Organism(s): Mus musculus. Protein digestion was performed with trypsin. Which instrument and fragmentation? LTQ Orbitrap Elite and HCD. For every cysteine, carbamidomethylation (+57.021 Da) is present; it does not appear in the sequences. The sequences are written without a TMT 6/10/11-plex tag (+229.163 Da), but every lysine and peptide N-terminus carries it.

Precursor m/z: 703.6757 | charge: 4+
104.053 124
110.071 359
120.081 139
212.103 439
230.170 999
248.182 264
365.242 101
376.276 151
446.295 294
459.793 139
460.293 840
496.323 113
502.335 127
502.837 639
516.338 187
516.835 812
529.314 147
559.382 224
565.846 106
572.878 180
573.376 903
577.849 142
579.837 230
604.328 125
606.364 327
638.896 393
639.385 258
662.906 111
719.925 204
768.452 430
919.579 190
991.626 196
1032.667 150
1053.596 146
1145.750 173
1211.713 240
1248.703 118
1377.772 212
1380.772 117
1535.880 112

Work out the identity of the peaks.
| m/z | ion |
|---|---|
| 376.28 | y1 |
| 991.63 | y5 |
| 496.32 | y5(2+) |
| 577.85 | y6(2+) |
| 1211.71 | y7 |
| 606.36 | y7(2+) |
| 662.91 | y8(2+) |
| 719.93 | y9(2+) |
| 1535.88 | y10 |
| 768.45 | y10(2+) |
| 919.58 | b4 |
| 460.29 | b4(2+) |
| 1032.67 | b5 |
| 516.84 | b5(2+) |
| 1145.75 | b6 |
| 573.38 | b6(2+) |
| 638.90 | b7(2+) |
| 212.10 | internal-PN |
| 104.05 | imm. M |
| 120.08 | imm. F |
| 230.17 | whole tag |

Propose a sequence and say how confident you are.
FKGQILMPNIGYGSNKK - 99%

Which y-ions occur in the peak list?
y1, y5, y6, y7, y8, y9 and y10.

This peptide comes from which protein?
Large ribosomal subunit protein eL32 (Rpl32, P62911), residues 49 to 65.

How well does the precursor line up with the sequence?
The calculated m/z is 703.6736, so the error is +3.0 ppm.